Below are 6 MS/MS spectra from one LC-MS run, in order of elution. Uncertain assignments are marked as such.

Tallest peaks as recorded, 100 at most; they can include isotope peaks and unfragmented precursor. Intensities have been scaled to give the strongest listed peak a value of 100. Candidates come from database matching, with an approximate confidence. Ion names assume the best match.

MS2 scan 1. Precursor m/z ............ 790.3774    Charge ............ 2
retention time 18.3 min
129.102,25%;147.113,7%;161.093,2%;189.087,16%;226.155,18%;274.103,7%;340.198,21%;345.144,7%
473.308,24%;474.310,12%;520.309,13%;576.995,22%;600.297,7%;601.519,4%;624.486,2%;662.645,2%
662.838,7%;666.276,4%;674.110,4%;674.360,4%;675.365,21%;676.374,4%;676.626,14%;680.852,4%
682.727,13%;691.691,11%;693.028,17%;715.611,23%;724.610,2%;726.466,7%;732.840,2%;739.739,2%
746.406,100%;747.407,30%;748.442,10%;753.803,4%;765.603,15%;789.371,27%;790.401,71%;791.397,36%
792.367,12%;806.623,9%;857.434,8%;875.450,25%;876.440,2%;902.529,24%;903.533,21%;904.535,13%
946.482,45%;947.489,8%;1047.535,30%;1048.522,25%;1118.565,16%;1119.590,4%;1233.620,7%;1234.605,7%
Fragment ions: 147.11: y1 | 520.31: y5 | 746.41: y7 | 875.45: y8 | 946.48: y9 | 1047.54: y10 | 1118.57: y11 | 189.09: b2 | 129.10: y1-18 | 857.43: y8-18 | 161.09: a2 | 274.10: internal TGD | 600.30: internal PETSGK | 747.41: y7 M+1 | 947.49: y9 M+1
Suggested sequence: TSTGDATAEPETSGKK
Estimated confidence: almost certain
Bond coverage: 8 of 15 | Protein match: ABC transporter (LMXM_31_3080, E9B392) | Protein positions: 41-56 | Protein's organism: Leishmania mexicana | Measured neutral mass: 1578.740 Da

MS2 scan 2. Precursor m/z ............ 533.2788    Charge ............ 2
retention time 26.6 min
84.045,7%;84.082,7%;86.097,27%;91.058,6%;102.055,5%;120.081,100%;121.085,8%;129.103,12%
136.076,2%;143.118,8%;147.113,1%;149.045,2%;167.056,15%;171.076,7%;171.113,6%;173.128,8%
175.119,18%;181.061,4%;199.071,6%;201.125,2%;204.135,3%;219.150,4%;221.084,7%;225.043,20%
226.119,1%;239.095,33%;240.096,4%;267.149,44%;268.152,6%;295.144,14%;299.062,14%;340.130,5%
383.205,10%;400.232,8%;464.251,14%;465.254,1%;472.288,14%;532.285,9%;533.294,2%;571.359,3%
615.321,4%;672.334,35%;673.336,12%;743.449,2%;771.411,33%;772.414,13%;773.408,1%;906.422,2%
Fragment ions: 175.12: y1 | 400.23: y3 | 615.32: y5 | 771.41: y7 | 295.14: b2 | 383.21: y3-17 | 267.15: a2 | 226.12: internal QP | 84.05: imm Q-17 | 120.08: imm F | 121.09: imm F M+1 | 268.15: a2 M+1 | 772.41: y7 M+1
Suggested sequence: FFVGSQPQR
Estimated confidence: highly likely
Bond coverage: 4 of 8 | Protein match: Paraquat-inducible protein A (LMXM_26_2590, E9AYP0) | Protein positions: 212-220 | Protein's organism: Leishmania mexicana | Measured neutral mass: 1064.543 Da

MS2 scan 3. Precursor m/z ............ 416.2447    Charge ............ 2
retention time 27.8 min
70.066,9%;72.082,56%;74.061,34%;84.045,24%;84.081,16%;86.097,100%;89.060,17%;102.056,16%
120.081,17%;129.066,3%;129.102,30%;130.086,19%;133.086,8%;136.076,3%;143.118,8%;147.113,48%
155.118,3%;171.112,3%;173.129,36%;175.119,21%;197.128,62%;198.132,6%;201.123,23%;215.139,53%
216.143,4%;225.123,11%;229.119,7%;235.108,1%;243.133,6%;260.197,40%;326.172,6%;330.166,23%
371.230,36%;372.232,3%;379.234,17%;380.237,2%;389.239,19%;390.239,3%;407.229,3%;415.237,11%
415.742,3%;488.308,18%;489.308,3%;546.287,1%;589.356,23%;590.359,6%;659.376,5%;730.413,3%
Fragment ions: 147.11: y1 | 260.20: y2 | 389.24: y3 | 488.31: y4 | 589.36: y5 | 243.13: b2 | 129.10: y1-18 | 130.09: y1-17 | 371.23: y3-18 | 225.12: b2-18 | 326.17: b3-18 | 102.06: a1 | 215.14: a2 | 173.13: internal TV-28 | 201.12: internal TV | 229.12: internal VE | 330.17: internal TVE | 72.08: imm V | 74.06: imm T | 84.05: imm E-18 | 84.08: imm K-17 | 86.10: imm L/I | 216.14: a2 M+1 | 372.23: y3-18 M+1 | 390.24: y3 M+1 | 489.31: y4 M+1 | 590.36: y5 M+1
Suggested sequence: ELTVEIK
Estimated confidence: highly likely
Bond coverage: 5 of 6 | Protein match: CS domain-containing protein (LMXM_28_2170, E9B038) | Protein positions: 40-46 | Protein's organism: Leishmania mexicana | Measured neutral mass: 830.475 Da

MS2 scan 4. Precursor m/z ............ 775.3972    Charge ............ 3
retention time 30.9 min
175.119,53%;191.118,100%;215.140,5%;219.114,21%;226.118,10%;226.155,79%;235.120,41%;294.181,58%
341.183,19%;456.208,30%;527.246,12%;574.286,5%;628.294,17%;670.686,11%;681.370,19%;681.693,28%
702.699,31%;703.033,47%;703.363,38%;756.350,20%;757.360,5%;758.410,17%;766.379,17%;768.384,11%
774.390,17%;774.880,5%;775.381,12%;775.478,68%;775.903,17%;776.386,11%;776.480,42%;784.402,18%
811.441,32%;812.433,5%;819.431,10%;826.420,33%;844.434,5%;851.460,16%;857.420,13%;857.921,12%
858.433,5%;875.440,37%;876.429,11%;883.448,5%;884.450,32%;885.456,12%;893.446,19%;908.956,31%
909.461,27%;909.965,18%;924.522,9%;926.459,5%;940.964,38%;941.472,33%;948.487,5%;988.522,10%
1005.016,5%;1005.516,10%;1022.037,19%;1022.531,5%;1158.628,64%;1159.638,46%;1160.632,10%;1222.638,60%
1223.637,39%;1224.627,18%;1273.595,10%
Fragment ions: 294.18: y2 | 875.44: y7 | 988.52: y8 | 1222.64: y10 | 883.45: y15^2 | 940.96: y16^2 | 1005.02: y17^2 | 702.70: y18^3 | 219.11: b2 | 819.43: b15^2 | 811.44: y7-64 | 857.42: y7-18 | 924.52: y8-64 | 851.46: y15-64^2 | 884.45: b16-17^2 | 191.12: a2 | 341.18: internal PKD | 456.21: internal PKDD | 527.25: internal PKDDA | 628.29: internal PKDDAT | 703.03: y18^3 M+1 | 703.36: y18^3 M+2 | 941.47: y16^2 M+1 | 1005.52: y17^2 M+1 | 1223.64: y10 M+1
Suggested sequence: AFPKDDATQKPHLTSFM(ox)VFK
Estimated confidence: highly likely
Bond coverage: 9 of 19 | Measured neutral mass: 2323.170 Da

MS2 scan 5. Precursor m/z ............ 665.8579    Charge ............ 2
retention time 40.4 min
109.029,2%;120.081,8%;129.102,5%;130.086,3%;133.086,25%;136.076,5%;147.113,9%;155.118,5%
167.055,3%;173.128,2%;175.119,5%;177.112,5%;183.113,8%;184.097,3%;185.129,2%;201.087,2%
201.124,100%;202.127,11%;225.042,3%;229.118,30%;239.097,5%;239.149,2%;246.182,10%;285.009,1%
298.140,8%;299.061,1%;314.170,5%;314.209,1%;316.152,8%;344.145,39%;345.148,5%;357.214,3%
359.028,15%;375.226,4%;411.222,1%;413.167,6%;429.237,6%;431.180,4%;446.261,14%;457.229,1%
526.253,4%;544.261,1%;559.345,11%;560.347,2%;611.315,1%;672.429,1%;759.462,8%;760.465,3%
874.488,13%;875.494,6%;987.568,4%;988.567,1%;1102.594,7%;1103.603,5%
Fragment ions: 147.11: y1 | 246.18: y2 | 759.46: y6 | 874.49: y7 | 1102.59: y9 | 229.12: b2 | 457.23: b4 | 129.10: y1-18 | 130.09: y1-17 | 429.24: y7-17^2 | 201.12: a2 | 314.21: a3 | 344.15: internal IDD | 202.13: a2 M+1 | 345.15: internal IDD M+1 | 760.47: y6 M+1 | 875.49: y7 M+1 | 1103.60: y9 M+1
Suggested sequence: VEIDDRIPM(ox)VK
Estimated confidence: about even
Also possible: VEDIDRIPM(ox)VK (less likely)
Measured neutral mass: 1329.701 Da

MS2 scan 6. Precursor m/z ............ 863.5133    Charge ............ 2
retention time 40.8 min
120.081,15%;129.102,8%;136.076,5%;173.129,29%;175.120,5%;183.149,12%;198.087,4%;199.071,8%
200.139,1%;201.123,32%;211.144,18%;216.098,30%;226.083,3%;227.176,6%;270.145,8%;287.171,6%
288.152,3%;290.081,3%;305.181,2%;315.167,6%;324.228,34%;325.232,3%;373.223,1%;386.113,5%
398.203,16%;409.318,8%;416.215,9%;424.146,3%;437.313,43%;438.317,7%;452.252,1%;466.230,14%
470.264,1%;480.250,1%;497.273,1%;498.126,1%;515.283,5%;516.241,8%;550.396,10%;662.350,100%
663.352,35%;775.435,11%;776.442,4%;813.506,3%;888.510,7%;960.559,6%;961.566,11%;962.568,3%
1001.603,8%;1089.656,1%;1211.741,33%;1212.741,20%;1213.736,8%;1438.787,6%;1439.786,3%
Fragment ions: 466.23: y4 | 662.35: y6 | 775.44: y7 | 1001.60: y9 | 1211.74: y11 | 201.12: b2 | 288.15: b3 | 416.22: b4 | 515.28: b5 | 129.10: y1-18 | 270.15: b3-18 | 398.20: b4-18 | 497.27: b5-18 | 173.13: a2 | 183.15: internal PI-28 | 198.09: internal SQ-18 | 211.14: internal PI | 216.10: internal SQ | 227.18: internal II | 315.17: internal SQV | 324.23: internal PII | 437.31: internal PIIL | 550.40: internal PIILI | 120.08: imm F | 325.23: internal PII M+1 | 438.32: internal PIIL M+1 | 663.35: y6 M+1 | 776.44: y7 M+1 | 1212.74: y11 M+1 | 1213.74: y11 M+2
Suggested sequence: SLSQVPIILIPVGFDK
Estimated confidence: almost certain
Bond coverage: 8 of 15 | Protein match: GMP synthase (glutamine-hydrolyzing) (LMXM_22_0110, E9AVJ6) | Protein positions: 576-591 | Protein's organism: Leishmania mexicana | Measured neutral mass: 1725.012 Da

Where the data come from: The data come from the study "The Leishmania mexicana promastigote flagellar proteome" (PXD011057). The sample originates from Leishmania mexicana MHOM/GT/2001/U1103. Calcium shock and shearing, sucrose gradient centrifugation, 1% octylglucoside soluble/insoluble split; SDS-PAGE lanes cut into eight gel slices, TCEP/iodoacetamide, PNGase F deglycosylation, trypsin digestion, C18 desalting; Ultimate 3000 RSLCnano coupled to Q Exactive Orbitrap. Sample conditions: run type: fraction series; time: promastigote stage; material: deflagellated cell bodies; extract: detergent-soluble (1% octylglucoside supernatant); fraction: gel slice 3. The proteins were cleaved with trypsin. The instrument was Q Exactive.